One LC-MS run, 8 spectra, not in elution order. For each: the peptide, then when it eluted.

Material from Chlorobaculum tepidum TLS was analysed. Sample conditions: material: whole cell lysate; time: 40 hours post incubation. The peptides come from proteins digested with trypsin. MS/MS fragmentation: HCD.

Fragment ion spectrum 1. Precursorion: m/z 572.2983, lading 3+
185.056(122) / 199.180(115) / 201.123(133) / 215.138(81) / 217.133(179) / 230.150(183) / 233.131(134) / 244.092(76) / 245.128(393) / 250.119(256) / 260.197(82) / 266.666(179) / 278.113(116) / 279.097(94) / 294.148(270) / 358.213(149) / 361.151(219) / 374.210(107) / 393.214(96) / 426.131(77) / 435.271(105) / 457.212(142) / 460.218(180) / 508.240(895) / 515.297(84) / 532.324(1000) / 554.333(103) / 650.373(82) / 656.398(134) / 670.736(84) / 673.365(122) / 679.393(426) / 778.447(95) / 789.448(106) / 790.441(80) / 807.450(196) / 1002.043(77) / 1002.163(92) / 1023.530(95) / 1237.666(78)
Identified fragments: 435.271 = y3 | 532.324 = y4 | 266.666 = y4(2+) | 679.393 = y5 | 807.450 = y6 | 1023.530 = y8 | 1237.666 = y10 | 278.113 = b2 | 515.297 = y4-NH3 | 361.151 = b3-H2O | 460.218 = b4-H2O | 250.119 = a2 | 201.123 = internal TV | 215.138 = internal IT | 217.133 = internal FP-CO | 245.128 = internal FP | 358.213 = internal PFI
Ranking: {"NYTVITSEQFPFIR": "99%"}
Retention time: 151.1 min

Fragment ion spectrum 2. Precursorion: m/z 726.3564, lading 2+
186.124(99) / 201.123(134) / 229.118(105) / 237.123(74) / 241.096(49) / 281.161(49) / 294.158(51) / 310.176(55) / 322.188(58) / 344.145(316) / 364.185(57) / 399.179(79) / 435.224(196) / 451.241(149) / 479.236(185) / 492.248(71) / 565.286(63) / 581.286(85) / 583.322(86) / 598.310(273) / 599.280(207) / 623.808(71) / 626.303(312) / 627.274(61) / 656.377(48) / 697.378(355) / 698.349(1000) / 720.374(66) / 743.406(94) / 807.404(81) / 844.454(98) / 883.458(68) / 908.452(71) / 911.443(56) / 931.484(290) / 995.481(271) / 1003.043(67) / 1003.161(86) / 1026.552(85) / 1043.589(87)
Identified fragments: 720.374 = y6 | 807.404 = y7 | 908.452 = y8 | 995.481 = y9 | 229.118 = b2 | 344.145 = b3 | 656.377 = y6-CH4SO | 743.406 = y7-CH4SO | 844.454 = y8-CH4SO | 931.484 = y9-CH4SO | 201.123 = a2
Ranking: {"LDDISTSGM(+15.99)ELVR": "99%"}
Retention time: 97.4 min

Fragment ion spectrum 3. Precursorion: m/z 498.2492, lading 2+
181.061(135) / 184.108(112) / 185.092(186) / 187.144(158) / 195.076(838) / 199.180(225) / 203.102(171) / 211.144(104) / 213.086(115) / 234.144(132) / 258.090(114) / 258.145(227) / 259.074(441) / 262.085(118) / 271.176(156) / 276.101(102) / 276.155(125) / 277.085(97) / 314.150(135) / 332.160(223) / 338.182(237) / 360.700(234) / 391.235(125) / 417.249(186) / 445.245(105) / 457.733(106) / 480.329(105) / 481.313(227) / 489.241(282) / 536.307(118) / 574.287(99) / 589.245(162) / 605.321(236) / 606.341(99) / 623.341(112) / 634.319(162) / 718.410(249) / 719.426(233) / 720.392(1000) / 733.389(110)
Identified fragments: 276.155 = y2 | 536.307 = y4 | 623.341 = y5 | 720.392 = y6 | 360.700 = y6(2+) | 276.101 = b2 | 258.145 = y2-H2O | 258.090 = b2-H2O | 259.074 = b2-NH3 | 589.245 = b5-H2O | 489.241 = parent-H2O(2+) | 314.150 = internal PSF-H2O | 332.160 = internal PSF | 445.245 = internal PSFI | 574.287 = internal PSFIE
Ranking: {"QM(+15.99)PSFIEK": "95%"}
Retention time: 63.4 min

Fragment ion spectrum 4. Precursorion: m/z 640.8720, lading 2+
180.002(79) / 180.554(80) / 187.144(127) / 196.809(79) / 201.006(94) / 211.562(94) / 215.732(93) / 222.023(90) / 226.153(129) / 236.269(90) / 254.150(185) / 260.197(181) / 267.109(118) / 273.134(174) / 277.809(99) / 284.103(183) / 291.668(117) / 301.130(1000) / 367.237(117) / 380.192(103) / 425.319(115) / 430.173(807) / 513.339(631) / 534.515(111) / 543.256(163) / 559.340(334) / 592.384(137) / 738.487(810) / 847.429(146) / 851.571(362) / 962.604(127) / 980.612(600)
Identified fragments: 260.197 = y2 | 513.339 = y5 | 738.487 = y7 | 851.571 = y8 | 980.612 = y9 | 559.340 = y10(2+) | 301.130 = b2 | 430.173 = b3 | 543.256 = b4 | 962.604 = y9-H2O | 273.134 = a2 | 226.153 = internal PK | 254.150 = internal PGV | 267.109 = internal HE | 367.237 = internal PGVL | 380.192 = internal HEI | 592.384 = internal PKPGVL
Ranking: {"YHEIPKPGVLK": "99%"}
Retention time: 15.4 min

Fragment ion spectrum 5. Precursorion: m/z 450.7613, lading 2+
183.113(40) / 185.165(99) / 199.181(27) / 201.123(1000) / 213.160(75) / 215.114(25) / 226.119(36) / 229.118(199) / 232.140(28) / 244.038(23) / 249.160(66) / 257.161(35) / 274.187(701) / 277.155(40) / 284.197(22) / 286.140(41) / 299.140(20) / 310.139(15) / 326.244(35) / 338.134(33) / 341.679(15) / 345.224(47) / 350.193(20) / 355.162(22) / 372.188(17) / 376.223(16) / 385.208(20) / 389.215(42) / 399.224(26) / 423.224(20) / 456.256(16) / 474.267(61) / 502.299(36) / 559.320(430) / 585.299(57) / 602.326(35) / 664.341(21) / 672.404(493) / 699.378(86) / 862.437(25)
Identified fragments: 274.187 = y2 | 389.215 = y3 | 502.299 = y4 | 559.320 = y5 | 672.404 = y6 | 229.118 = b2 | 399.224 = b4 | 257.161 = y2-NH3 | 372.188 = y3-NH3 | 201.123 = a2 | 284.197 = internal ILG | 286.140 = internal GLD | 385.208 = internal GLDV
Ranking: {"DILGLDVR": "99%"}
Retention time: 122.0 min

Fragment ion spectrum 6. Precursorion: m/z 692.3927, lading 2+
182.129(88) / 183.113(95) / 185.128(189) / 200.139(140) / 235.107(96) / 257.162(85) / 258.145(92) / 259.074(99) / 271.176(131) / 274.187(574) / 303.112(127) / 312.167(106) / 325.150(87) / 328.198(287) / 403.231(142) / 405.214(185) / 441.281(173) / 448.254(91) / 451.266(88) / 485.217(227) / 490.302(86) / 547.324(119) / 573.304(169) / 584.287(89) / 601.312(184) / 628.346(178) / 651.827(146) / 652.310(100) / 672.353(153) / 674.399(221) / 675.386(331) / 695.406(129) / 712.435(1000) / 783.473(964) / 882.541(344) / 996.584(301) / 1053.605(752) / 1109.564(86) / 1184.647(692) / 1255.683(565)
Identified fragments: 274.187 = y2 | 403.231 = y3 | 712.435 = y6 | 783.473 = y7 | 882.541 = y8 | 996.584 = y9 | 1053.605 = y10 | 1184.647 = y11 | 1255.683 = y12 | 628.346 = y12(2+) | 200.139 = b2 | 601.312 = b6 | 672.353 = b7 | 257.162 = y2-NH3 | 695.406 = y6-NH3 | 182.129 = b2-H2O | 183.113 = b2-NH3 | 485.217 = b5-NH3 | 584.287 = b6-NH3 | 303.112 = internal MGN
Ranking: {"KAMGNVAPLVEVR": "99%"}
Retention time: 99.4 min

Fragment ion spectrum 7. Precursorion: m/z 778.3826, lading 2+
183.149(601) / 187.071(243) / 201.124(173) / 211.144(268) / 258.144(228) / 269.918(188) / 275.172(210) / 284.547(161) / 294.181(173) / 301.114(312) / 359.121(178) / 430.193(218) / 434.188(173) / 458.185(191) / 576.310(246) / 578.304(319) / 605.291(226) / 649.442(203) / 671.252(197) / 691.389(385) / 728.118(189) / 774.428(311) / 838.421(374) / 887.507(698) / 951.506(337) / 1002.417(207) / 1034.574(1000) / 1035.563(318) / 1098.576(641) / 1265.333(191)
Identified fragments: 578.304 = y5 | 691.389 = y6 | 838.421 = y7 | 951.506 = y8 | 1098.576 = y9 | 187.071 = b2 | 359.121 = b4 | 458.185 = b5 | 774.428 = y7-CH4SO | 887.507 = y8-CH4SO | 1034.574 = y9-CH4SO | 430.193 = a5
Ranking: {"DADGVFLM(+15.99)LGQFAR": "99%"}
Retention time: 160.9 min

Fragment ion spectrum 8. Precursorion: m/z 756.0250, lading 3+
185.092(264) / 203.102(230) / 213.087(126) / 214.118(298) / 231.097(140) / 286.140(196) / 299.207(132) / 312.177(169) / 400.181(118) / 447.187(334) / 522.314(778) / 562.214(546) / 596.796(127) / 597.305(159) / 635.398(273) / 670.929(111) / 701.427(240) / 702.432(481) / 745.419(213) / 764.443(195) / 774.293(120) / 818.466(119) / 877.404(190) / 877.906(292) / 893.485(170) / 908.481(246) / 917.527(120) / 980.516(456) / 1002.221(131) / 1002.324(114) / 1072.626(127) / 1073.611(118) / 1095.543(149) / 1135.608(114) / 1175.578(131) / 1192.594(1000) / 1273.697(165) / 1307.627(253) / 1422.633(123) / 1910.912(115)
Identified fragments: 312.177 = y2 | 522.314 = y4 | 635.398 = y5 | 764.443 = y6 | 893.485 = y7 | 980.516 = y8 | 1095.543 = y9 | 1192.594 = y10 | 596.796 = y10(2+) | 1307.627 = y11 | 877.404 = y15(2+) | 214.118 = b3 | 1175.578 = y10-NH3 | 185.092 = internal PS | 213.087 = internal DP | 286.140 = internal GID | 447.187 = internal PSFD | 562.214 = internal PSFDD | 877.906 = y15(2+) M+1
Ranking: {"GVGIDAPSFDDPDSEELPIHR": "99%"}
Retention time: 125.7 min